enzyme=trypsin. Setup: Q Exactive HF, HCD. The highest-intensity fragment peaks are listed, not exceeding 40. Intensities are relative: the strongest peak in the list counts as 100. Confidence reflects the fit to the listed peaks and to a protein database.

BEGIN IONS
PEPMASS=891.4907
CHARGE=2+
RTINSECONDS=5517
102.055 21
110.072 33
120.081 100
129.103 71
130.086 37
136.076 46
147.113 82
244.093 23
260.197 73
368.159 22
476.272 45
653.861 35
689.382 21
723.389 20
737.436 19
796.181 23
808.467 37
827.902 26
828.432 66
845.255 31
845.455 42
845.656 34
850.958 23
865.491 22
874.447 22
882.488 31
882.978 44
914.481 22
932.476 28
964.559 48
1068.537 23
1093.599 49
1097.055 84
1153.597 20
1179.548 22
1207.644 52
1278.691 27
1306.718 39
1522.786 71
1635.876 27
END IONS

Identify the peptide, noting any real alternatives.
{"[Gln->pyro-Glu]-QISVRGLAGVENVSELK": "confident"}

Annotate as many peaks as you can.
- immonium E, 102.055
- y1-H2O, 129.103
- y1-NH3, 130.086
- y1, 147.113
- internal EN, 244.093
- y2, 260.197
- y4, 476.272
- b13 2+, 653.861
- y6, 689.382
- b7, 737.436
- b8, 808.467
- b9, 865.491
- precursor-H2O 2+, 882.488
- precursor-NH3 2+, 882.978
- b10, 964.559
- b11, 1093.599
- b12, 1207.644
- b13, 1306.718
- b15, 1522.786
- b16, 1635.876

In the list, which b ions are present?
b7, b8, b9, b10, b11, b12, b13, b15 and b16.

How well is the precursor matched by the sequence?
Compared with the calculated m/z (891.4914), the error amounts to -0.8 ppm.